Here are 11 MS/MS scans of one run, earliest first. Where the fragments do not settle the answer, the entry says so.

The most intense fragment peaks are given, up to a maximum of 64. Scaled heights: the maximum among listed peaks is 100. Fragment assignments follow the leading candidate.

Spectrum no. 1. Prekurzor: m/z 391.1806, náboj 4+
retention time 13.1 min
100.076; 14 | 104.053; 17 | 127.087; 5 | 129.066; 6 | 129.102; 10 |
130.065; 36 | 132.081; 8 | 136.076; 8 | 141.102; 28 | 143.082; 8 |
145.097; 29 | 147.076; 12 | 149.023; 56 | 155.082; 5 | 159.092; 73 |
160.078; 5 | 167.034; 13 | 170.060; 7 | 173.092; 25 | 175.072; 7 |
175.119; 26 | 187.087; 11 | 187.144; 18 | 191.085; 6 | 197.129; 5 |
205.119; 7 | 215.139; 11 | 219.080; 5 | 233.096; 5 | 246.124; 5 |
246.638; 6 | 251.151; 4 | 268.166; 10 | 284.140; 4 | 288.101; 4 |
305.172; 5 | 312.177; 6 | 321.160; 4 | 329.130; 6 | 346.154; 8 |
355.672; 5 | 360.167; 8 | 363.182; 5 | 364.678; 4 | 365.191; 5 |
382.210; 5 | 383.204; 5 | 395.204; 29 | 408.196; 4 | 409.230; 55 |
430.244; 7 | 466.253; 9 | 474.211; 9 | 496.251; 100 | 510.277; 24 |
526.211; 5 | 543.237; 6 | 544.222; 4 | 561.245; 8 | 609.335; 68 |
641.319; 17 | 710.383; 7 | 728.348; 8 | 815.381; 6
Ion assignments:
ion	m/z
M immonium	104.053
W immonium	159.092
y1	175.119
y3++	205.119
y4-H2O++	246.638
y2	312.177
y5++	321.160
b2-NH3	329.130
b2	346.154
y6-H2O++	355.672
y6++	364.678
y7++	408.196
y3	409.230
b3	474.211
y4	510.277
b4-H2O	543.237
b4-NH3	544.222
b4	561.245
y5	641.319
y6	728.348
y7	815.381
Putative peptide: K(cam)C(cam)QSWSSMTPHR [0.55]; alternatively (cam)-KC(cam)QSWSSMTPHR [0.35]

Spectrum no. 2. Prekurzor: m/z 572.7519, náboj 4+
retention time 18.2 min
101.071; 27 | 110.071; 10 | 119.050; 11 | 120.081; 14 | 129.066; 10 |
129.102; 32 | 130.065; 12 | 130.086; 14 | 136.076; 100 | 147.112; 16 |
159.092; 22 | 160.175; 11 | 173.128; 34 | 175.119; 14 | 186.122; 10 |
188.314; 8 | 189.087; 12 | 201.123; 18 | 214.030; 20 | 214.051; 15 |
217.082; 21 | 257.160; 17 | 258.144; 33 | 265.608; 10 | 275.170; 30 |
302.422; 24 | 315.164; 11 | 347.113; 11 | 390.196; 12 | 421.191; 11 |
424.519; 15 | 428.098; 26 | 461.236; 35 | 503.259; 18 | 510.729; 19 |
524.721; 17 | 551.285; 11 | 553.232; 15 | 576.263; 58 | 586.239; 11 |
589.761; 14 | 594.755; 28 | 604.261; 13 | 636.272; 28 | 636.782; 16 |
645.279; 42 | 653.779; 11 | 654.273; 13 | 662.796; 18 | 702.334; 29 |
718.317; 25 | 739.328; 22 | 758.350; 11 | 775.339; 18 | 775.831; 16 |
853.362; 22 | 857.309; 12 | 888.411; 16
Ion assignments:
ion	m/z
Q immonium	101.071
y1-H2O	129.102
y1-NH3	130.086
Y immonium	136.076
y1	147.112
W immonium	159.092
y2-H2O	257.160
y2-NH3	258.144
y2	275.170
int. WC(cam)	347.113
y3	390.196
y4	461.236
b7++	524.721
b8++	553.232
y5	576.263
b9-H2O++	594.755
b10-H2O++	645.279
b10++	654.273
b5	702.334
b11++	718.317
y6	739.328
b12++	775.339
y7	853.362
b6	888.411
Putative peptide: RDNMK(cam)WC(cam)GTTQNYDADQK [0.50]; alternatively (cam)-RDNMKWC(cam)GTTQNYDADQK [0.10]; alternatively RDNM(cam)KWC(cam)GTTQNYDADQK [0.05]

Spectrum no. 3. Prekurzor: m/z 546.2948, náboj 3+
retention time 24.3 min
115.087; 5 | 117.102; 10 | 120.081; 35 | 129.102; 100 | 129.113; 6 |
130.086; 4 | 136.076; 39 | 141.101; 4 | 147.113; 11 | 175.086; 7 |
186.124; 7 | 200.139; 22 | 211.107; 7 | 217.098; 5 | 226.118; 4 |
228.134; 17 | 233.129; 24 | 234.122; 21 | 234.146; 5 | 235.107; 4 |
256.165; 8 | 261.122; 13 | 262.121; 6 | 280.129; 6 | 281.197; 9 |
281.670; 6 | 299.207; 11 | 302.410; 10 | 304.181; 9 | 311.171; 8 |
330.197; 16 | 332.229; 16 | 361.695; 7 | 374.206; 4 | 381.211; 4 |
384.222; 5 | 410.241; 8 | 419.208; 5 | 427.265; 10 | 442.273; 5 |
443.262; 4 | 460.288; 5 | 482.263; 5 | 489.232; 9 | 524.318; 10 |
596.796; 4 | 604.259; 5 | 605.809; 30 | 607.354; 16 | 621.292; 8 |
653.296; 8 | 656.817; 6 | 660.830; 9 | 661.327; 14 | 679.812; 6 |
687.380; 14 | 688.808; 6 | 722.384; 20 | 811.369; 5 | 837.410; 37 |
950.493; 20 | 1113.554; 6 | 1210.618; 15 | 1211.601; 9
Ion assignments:
ion	m/z
F immonium	120.081
y1-H2O	129.102
y1-NH3	130.086
Y immonium	136.076
b3-H2O++	141.101
y1	147.113
b2	200.139
int. QP	226.118
int. VQ	228.134
int. PY-CO	233.129
int. PY	261.122
b3-H2O	281.197
b3	299.207
y4++	304.181
y2	332.229
y5++	361.695
int. PYL	374.206
b4-NH3	410.241
y6++	419.208
b4	427.265
y3-H2O	442.273
y3-NH3	443.262
y3	460.288
int. PYLD	489.232
b5	524.318
int. PYLDD	604.259
y9++	605.809
y4	607.354
y10-H2O++	660.830
y10-NH3++	661.327
b6	687.380
y5	722.384
y6	837.410
y7	950.493
y8	1113.554
y9	1210.618
Putative peptide: AKVQPYLDDFQK(cam)K [0.90]
Elemental formula: C75H117N19O22
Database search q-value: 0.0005
Order taken from the database: A1-K2

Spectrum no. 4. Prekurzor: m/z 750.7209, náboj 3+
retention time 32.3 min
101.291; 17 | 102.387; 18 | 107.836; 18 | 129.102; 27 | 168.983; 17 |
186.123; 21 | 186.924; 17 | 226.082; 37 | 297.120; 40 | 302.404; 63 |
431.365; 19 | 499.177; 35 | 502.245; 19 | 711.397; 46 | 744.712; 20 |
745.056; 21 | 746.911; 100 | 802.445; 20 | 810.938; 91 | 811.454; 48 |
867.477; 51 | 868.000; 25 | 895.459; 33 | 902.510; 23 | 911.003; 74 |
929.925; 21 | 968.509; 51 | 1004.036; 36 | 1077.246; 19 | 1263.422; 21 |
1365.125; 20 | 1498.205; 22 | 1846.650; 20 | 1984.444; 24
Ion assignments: nothing assigned
Putative peptide: unidentified

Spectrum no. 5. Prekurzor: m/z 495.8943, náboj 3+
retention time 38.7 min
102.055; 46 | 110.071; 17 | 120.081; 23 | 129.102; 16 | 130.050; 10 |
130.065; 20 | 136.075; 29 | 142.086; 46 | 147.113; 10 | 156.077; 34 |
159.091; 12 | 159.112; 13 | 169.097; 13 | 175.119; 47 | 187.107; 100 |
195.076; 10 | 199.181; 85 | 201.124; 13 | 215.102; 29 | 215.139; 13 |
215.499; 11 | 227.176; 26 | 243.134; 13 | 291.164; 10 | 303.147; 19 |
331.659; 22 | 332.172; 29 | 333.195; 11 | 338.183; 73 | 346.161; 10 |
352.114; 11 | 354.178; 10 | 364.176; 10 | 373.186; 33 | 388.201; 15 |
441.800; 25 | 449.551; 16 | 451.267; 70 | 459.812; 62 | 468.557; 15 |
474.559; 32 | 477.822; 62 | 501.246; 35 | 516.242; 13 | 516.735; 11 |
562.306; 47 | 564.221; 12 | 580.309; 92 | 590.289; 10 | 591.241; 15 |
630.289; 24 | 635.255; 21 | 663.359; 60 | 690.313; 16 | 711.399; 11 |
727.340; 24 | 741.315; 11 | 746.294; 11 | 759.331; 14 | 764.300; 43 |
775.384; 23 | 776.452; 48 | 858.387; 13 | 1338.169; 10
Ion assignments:
ion	m/z
E immonium	102.055
Y immonium	136.075
W immonium	159.091
a1	159.112
y1	175.119
y2	338.183
y5++	364.176
b2	373.186
y3	451.267
prec-CH4SO+++	474.559
b3	501.246
y4	580.309
b4	630.289
y5	727.340
b5-H2O	741.315
b5	759.331
Putative peptide: K(cm)WQEEM(ox)ELYR [0.75]

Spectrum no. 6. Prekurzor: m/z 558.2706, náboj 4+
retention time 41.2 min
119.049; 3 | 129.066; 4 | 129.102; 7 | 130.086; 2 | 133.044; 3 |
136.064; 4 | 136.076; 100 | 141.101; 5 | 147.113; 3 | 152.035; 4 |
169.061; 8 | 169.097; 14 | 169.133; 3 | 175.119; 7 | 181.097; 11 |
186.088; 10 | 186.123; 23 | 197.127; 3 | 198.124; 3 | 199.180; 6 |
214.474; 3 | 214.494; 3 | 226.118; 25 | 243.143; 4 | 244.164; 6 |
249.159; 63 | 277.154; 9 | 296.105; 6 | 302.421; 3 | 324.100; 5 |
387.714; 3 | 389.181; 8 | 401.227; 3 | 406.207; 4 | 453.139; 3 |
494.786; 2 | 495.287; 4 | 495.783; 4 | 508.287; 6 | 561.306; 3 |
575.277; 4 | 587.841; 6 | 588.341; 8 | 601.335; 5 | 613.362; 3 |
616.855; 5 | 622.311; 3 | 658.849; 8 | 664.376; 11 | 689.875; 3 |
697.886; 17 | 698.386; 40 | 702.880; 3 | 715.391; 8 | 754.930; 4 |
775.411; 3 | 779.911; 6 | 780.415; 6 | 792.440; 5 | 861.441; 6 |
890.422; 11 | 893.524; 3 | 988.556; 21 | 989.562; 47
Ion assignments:
ion	m/z
y1-H2O	129.102
y1-NH3	130.086
C(cam) immonium	133.044
Y immonium	136.076
y1	147.113
b2-NH3	169.061
b2	186.088
y2	244.164
y10+++	401.227
int. C(cam)YE	453.139
y5	561.306
y10++	601.335
y11++	658.849
y12++	715.391
y13++	779.911
y13++ M+1	780.415
y14++	861.441
Putative peptide: GQYC(cam)YELDEK(cam)AVRPGYPK [0.65]; alternatively GQYC(cam)YELDE(cam)KAVRPGYPK [0.05]

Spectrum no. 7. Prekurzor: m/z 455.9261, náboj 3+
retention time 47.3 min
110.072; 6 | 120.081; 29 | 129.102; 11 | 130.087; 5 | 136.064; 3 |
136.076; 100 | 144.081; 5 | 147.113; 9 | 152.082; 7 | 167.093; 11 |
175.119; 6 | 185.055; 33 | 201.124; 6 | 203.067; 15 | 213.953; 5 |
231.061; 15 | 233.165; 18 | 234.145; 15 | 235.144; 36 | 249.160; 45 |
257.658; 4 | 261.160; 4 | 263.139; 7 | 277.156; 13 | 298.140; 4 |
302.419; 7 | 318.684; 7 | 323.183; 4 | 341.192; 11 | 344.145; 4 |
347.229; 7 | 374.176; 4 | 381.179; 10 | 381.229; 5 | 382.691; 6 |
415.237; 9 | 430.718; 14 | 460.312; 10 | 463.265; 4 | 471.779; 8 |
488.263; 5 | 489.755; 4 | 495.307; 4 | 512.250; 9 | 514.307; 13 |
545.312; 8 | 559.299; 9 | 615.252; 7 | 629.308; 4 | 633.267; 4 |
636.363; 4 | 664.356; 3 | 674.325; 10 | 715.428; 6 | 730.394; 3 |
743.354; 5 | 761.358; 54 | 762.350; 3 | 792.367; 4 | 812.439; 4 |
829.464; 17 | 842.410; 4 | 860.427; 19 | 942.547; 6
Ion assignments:
ion	m/z
F immonium	120.081
Y immonium	136.076
y1	175.119
a2	249.160
b2	277.156
y7++	415.237
y8-NH3++	463.265
y8++	471.779
y9++	545.312
y6	715.428
y7-NH3	812.439
y7	829.464
y8	942.547
Putative peptide: YLFLNGNK(cam)LAR [0.70]

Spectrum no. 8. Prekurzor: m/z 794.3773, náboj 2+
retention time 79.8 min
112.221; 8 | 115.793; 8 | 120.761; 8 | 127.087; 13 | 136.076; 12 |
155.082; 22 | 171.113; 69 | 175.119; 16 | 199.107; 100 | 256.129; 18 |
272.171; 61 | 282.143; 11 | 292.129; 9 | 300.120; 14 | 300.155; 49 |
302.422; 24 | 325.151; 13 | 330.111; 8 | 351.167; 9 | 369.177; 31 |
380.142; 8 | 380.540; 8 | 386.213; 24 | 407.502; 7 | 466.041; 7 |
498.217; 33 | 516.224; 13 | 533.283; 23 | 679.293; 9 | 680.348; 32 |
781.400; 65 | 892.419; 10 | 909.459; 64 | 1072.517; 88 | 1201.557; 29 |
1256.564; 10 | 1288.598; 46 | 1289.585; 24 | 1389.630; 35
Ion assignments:
ion	m/z
Y immonium	136.076
a2	171.113
y1	175.119
b2	199.107
y2	272.171
b3-H2O	282.143
int. YQ	292.129
b3	300.155
b4-H2O	369.177
int. SEY	380.142
y3	386.213
b5-H2O	498.217
b5	516.224
y4	533.283
b6	679.293
y5	680.348
y6	781.400
y7-NH3	892.419
y7	909.459
y8	1072.517
y9	1201.557
y10	1288.598
y11	1389.630
Putative peptide: (+26)-TATSEYQTFFNPR [0.85]
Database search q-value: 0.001
Order taken from the database: T1-A2

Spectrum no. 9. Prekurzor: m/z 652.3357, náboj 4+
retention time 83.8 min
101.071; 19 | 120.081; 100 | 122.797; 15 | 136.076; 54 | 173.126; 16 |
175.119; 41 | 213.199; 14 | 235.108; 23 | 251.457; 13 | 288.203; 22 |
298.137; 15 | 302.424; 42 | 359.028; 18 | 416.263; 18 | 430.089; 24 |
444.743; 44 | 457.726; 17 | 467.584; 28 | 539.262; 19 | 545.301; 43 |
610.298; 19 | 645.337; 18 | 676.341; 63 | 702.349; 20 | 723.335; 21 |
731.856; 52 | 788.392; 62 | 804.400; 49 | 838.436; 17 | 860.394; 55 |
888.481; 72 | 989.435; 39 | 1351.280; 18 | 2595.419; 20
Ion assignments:
ion	m/z
Q immonium	101.071
b2-NH3++	120.081
Y immonium	136.076
y1	175.119
y2	288.203
y3	416.263
y7-H2O++	457.726
y4	545.301
b5	645.337
y5	676.341
b6	702.349
b12-NH3++	723.335
b12++	731.856
b13++	788.392
y6	804.400
y14++	888.481
Putative peptide: RVEPYGENFNK(cam)ALVQQMEQLR [0.60]; alternatively RVEPYGE(cam)NFNKALVQQMEQLR [0.05]

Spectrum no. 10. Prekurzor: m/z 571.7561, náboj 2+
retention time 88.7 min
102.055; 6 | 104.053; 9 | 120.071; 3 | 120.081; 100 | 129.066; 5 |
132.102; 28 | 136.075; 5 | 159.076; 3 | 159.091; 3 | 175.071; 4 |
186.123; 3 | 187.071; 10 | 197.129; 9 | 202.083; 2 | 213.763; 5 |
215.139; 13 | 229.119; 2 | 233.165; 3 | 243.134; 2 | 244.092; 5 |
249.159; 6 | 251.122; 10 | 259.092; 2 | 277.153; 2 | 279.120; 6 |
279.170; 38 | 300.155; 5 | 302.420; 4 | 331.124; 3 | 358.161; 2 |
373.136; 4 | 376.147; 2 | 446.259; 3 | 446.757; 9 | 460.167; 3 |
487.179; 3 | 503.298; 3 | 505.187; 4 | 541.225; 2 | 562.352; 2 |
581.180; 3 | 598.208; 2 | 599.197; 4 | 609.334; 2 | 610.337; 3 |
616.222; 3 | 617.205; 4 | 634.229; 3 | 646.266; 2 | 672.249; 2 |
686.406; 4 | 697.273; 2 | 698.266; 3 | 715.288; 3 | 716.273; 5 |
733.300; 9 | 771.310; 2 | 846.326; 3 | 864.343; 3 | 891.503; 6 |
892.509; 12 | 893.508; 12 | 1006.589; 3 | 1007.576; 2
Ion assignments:
ion	m/z
E immonium	102.055
M immonium	104.053
F immonium	120.081
y1	132.102
b2	175.071
int. SN	202.083
int. EV	229.119
b3-H2O	244.092
int. EE	259.092
y2	279.170
int. SNE	331.124
int. EEV	358.161
int. NEE	373.136
b4	376.147
int. SNEE	460.167
b5-H2O	487.179
b5	505.187
b6-H2O	616.222
b6-NH3	617.205
b6	634.229
b7-H2O	715.288
b7-NH3	716.273
b7	733.300
b8-H2O	846.326
b8	864.343
Putative peptide: SSSNEEVMFL [0.99]
Elemental formula: C48H75N11O19S
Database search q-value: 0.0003
Peptide ends: one end was not made by the enzyme
Order taken from the database: S3-N4

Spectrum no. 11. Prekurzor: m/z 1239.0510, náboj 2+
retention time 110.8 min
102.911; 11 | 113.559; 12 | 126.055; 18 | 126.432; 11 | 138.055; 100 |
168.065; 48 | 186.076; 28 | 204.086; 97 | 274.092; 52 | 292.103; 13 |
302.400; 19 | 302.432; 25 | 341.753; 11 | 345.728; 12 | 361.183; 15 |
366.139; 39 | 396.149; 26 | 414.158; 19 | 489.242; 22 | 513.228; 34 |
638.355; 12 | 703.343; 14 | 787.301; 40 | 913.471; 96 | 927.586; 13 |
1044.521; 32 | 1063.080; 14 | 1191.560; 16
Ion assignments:
ion	m/z
y3	361.183
b4-H2O	396.149
b4	414.158
y4	489.242
b5	513.228
y6	703.343
b7	787.301
y8	913.471
y9	1044.521
y10	1191.560
Putative peptide: TNTN(-nh3)VNC(cam)PIEC(cam)FMPLDVQADR [0.20]; alternatively TN(-nh3)TNVNC(cam)PIEC(cam)FMPLDVQADR [0.20]

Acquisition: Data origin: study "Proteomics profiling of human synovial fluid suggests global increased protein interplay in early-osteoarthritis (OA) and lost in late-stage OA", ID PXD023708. Sample: Homo sapiens. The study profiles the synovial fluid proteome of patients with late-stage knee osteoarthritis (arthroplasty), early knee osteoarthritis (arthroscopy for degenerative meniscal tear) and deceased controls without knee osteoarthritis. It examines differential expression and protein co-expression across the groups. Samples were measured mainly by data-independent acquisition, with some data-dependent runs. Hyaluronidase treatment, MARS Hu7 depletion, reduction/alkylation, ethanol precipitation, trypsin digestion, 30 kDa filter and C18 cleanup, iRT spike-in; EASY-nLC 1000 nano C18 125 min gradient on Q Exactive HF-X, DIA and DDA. Sample details: material: synovial fluid; clinical group: knee osteoarthritis. Digest: trypsin. The fragmentation method was HCD, and the measurements were made on Q Exactive HF-X.